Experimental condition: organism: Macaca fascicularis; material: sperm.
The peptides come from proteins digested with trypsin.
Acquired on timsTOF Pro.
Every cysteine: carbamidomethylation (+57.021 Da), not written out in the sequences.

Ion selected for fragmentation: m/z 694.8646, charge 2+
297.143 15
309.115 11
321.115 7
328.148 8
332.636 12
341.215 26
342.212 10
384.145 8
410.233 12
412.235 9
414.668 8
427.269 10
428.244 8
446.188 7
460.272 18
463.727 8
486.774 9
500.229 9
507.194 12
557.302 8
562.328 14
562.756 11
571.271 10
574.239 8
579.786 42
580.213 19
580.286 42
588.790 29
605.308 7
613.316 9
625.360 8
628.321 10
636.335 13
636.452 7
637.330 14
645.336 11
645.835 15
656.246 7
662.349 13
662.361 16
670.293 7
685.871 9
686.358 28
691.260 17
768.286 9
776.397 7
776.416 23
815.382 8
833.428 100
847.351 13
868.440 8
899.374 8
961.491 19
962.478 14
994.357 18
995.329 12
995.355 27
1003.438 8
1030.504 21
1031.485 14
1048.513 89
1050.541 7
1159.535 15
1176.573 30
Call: VLQSQGNTTEAIK, 0.99
Modifications: none | Chemical formula: C58H101N17O22 | Precursor mass error: -11.6 ppm | Intensity explained: 57% | Precursor neutral mass: 1387.715 Da | Order not fixed by the main ion series: E10-K13
Peak assignments: 460.272 y4, 662.361 y6, 776.416 y7, 833.428 y8, 961.491 y9, 1048.513 y10, 1176.573 y11, 588.790 y11^2, 645.336 y12^2, 341.215 b3, 428.244 b4, 613.316 b6, 1030.504 y10-H2O, 1031.485 y10-NH3, 1159.535 y11-NH3, 579.786 y11-H2O^2, 580.286 y11-NH3^2, 636.335 y12-H2O^2, 410.233 b4-H2O, 685.871 parent-H2O^2, 686.358 parent-NH3^2, 645.835 y12^2 M+1